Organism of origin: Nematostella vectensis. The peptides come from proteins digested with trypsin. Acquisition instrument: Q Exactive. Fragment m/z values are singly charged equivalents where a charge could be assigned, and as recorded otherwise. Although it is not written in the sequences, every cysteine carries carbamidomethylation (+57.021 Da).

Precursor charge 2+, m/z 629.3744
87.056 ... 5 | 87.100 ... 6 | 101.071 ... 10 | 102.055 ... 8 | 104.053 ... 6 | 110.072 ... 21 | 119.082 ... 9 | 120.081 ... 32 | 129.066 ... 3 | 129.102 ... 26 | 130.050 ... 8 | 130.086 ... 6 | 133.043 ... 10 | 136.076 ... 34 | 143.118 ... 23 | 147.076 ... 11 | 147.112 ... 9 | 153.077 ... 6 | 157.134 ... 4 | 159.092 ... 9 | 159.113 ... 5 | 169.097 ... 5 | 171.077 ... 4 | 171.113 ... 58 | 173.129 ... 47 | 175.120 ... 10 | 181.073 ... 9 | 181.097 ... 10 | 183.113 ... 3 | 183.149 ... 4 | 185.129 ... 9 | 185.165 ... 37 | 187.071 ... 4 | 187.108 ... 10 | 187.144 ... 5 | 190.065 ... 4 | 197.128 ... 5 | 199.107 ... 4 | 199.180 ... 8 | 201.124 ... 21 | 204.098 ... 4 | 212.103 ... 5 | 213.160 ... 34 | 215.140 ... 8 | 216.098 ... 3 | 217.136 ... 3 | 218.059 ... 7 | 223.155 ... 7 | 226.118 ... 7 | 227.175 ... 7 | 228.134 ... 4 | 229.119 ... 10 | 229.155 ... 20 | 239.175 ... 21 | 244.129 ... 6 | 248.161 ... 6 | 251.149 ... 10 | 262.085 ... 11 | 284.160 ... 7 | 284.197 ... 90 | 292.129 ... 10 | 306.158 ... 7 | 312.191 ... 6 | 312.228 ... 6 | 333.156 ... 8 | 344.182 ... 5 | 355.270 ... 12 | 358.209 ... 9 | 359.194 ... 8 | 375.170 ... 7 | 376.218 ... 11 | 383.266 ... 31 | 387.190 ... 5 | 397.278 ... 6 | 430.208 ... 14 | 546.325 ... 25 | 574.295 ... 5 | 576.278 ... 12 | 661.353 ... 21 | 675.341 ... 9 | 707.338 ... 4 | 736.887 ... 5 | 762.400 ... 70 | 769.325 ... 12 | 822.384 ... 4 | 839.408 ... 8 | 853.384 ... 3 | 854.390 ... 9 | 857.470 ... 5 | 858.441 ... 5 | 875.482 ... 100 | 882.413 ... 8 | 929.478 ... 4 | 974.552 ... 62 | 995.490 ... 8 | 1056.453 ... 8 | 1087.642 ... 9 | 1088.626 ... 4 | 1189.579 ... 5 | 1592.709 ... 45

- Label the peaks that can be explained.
  147.112 -> y1+ | 248.161 -> y2+ | 376.218 -> y3+ | 546.325 -> y5+ | 661.353 -> y6+ | 762.400 -> y7+ | 875.482 -> y8+ | 974.552 -> y9+ | 1087.642 -> y10+ | 171.113 -> b2+ | 284.197 -> b3+ | 383.266 -> b4+ | 129.102 -> y1-H2O+ | 130.086 -> y1-NH3+ | 358.209 -> y3-H2O+ | 359.194 -> y3-NH3+ | 857.470 -> y8-H2O+ | 143.118 -> a2+ | 355.270 -> a4+ | 387.190 -> LTDG internal | 397.278 -> ALVL internal | 101.071 -> imm. Q

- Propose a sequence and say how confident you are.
  VALVLTDGIQTK - 99%

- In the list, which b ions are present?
  b2, b3 and b4.

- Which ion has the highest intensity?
  At m/z 875.482 the ion is y8+, which denotes the last 8 residues (LTDGIQTK), charge 1+.

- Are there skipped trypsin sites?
  There are none.

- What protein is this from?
  Collagen alpha-3(VI) chain (NEMVEDRAFT_v1g213152, A7SJB7), residues 57 to 68.